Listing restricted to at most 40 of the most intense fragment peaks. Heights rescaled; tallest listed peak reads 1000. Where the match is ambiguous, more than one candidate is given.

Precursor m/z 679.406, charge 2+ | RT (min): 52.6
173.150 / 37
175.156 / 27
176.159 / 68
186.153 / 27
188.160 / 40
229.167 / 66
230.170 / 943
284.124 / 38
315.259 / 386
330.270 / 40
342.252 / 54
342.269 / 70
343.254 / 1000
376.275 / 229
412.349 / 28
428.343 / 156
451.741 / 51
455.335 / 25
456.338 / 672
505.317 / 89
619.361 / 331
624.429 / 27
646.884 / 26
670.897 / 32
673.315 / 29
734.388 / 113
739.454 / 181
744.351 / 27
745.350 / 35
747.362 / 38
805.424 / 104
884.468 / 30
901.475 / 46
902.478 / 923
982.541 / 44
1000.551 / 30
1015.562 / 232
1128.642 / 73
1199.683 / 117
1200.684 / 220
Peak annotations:
343.254	b1
230.170	tag ion
902.478	y6
456.338	b2
315.259	a1
619.361	y3
1015.562	y7
376.275	y1
739.454	b5
428.343	a2
734.388	y4
805.424	y5
505.317	y2
451.741	y6++
982.541	b7
284.124	internal PAD
670.897	precursor-NH3++
884.468	y6-H2O
624.429	b4
Shortlist:
#1 [+229.1629]-LLPADNEK[+229.1629]: very strong
Share of listed intensity explained: 83%; Backbone bonds with an ion: 7 of 7; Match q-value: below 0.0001; Precursor neutral mass: 1356.797 Da; Order taken from the database: none

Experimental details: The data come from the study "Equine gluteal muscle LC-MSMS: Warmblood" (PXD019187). Source species: Equus caballus. Conditions of this sample: strain: Warmblood; material: gluteus medius muscle; mixed groups: myofibrillar myopathy and control horses in one TMT10 set; extract: RIPA buffer protein extract, tryptic peptides. Proteolysis: trypsin. Spectrometer: Q Exactive HF.